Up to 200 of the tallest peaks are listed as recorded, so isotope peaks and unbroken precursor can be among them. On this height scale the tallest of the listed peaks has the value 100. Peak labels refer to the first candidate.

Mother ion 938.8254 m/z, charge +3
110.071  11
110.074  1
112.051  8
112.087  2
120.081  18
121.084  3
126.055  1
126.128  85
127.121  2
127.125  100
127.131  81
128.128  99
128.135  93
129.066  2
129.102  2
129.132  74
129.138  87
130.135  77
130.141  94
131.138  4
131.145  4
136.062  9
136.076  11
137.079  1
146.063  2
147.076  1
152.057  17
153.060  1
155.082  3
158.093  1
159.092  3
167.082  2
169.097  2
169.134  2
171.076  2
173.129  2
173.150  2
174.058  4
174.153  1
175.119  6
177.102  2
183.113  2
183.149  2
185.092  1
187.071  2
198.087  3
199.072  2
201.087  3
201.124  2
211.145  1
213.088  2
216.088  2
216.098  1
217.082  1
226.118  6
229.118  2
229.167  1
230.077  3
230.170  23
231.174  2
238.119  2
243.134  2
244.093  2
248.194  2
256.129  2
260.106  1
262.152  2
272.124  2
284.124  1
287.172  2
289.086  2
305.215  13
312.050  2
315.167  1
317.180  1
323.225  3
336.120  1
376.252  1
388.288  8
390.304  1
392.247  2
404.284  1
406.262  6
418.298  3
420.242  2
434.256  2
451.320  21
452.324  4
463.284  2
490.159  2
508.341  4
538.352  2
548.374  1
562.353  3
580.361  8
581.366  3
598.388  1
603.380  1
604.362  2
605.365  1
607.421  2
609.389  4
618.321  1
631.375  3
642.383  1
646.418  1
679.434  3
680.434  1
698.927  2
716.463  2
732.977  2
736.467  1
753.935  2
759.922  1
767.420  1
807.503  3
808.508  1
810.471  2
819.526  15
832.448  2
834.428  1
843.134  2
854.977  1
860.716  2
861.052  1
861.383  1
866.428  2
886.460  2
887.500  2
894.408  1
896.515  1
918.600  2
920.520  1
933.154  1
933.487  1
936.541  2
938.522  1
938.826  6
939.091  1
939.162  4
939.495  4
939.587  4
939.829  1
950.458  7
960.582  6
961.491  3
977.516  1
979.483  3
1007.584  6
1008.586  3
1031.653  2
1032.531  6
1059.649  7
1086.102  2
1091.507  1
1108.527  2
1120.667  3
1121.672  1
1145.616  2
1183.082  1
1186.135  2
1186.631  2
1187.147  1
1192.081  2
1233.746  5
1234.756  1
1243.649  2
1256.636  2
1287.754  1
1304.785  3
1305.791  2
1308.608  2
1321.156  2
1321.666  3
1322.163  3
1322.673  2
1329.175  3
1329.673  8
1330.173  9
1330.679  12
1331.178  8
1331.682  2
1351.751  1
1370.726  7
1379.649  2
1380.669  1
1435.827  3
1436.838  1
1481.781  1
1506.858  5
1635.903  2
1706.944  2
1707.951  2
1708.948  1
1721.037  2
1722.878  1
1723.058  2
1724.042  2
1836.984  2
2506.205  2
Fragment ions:
112.087 imm R-NH3
126.128 tag reporter
127.121 tag reporter
127.125 tag reporter
127.131 tag reporter
128.128 tag reporter
128.135 tag reporter
129.132 tag reporter
129.138 tag reporter
130.135 tag reporter
130.141 tag reporter
131.138 tag reporter
131.145 tag reporter
146.063 a1
174.058 b1
289.086 b2
305.215 cleaved tag
451.320 y1
452.324 y1 M+1
490.159 b4
607.421 y2
736.467 y3
753.935 y11^2
807.503 y4
808.508 y4 M+1
933.154 precursor-NH3^3
933.487 precursor-NH3^3 M+1
936.541 y5
938.826 precursor^3
939.162 precursor^3 M+1
939.495 precursor^3 M+2
939.829 precursor^3 M+3
979.483 b6
1007.584 y6
1008.586 y6 M+1
1091.507 b7-NH3
1108.527 b7
1120.667 y7
1121.672 y7 M+1
1233.746 y8
1234.756 y8 M+1
1287.754 y9-NH3
1304.785 y9
1305.791 y9 M+1
1308.608 b9
1379.649 b10
1435.827 y10
1436.838 y10 M+1
1506.858 y11
1635.903 y12
1706.944 y13
1707.951 y13 M+1
1708.948 y13 M+2
Proposed sequence: (ac)-MDNSGK(tmtpro)EAEAMALLAEAERK(tmtpro)
Probability: 99%
Elemental formula: C106[13C]14H202N28[15N]4O40S2
Monoisotopic mass: 2813.4549 Da
Bond coverage: 17 of 19
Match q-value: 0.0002
Precursor neutral mass: 2813.454 Da
Residues the ladder does not order: N3-S4, G5-K6

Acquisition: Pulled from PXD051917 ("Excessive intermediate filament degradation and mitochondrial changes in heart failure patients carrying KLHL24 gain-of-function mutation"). Source species: Homo sapiens. Protease: trypsin. Peptides were fragmented with HCD and the spectra were recorded on Orbitrap Exploris 480.